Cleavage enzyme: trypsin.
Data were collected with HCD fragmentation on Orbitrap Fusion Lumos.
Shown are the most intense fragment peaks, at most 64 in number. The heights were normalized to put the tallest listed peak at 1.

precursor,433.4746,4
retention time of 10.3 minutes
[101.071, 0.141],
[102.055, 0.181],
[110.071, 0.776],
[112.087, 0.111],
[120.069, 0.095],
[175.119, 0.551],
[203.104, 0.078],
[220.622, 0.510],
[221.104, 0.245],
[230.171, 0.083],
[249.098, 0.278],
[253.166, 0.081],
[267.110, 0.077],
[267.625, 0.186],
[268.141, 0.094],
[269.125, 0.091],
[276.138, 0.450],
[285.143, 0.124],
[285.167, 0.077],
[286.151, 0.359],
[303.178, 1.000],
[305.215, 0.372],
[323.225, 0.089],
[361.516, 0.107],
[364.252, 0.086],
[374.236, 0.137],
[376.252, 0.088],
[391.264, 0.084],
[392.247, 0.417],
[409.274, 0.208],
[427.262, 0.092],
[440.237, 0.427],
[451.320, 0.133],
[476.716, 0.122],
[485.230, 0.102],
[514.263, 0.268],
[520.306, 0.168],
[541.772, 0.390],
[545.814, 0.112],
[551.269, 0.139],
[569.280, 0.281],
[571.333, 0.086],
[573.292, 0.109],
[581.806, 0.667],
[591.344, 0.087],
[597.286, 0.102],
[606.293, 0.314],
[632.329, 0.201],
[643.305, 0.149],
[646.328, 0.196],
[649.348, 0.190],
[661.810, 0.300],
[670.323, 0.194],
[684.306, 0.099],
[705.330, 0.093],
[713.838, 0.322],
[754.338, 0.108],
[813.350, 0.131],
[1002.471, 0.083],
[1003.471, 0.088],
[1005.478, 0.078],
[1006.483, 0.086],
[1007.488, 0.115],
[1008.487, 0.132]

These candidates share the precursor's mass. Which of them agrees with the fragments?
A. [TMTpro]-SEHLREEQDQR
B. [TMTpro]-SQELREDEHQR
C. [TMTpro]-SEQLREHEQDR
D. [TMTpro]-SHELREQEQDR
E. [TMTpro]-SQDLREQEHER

B.

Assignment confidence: 99%
Peak annotations: 303.178 -> y2; 110.071 -> imm. H; 581.806 -> b7^2; 175.119 -> y1; 220.622 -> y3^2; 276.138 -> y4-H2O^2; 440.237 -> y3; 392.247 -> b1; 541.772 -> y8^2; 305.215 -> whole tag; 286.151 -> y2-NH3; 606.293 -> y9^2; 661.810 -> y10-NH3^2; 569.280 -> y4; 249.098 -> internal EH-H2O; 514.263 -> internal LRED; 646.328 -> b8^2; 670.323 -> y10^2; 649.348 -> b3; 102.055 -> imm. E; 520.306 -> b2; 101.071 -> imm. Q; 551.269 -> y4-H2O; 813.350 -> y6; 285.143 -> y4^2; 476.716 -> y7-NH3^2; 112.087 -> imm. R-NH3; 573.292 -> b7-NH3^2; 361.516 -> y8^3; 485.230 -> y7^2; 597.286 -> y9-H2O^2; 684.306 -> y5; 364.252 -> a1; 267.110 -> internal EH; 285.167 -> y2-H2O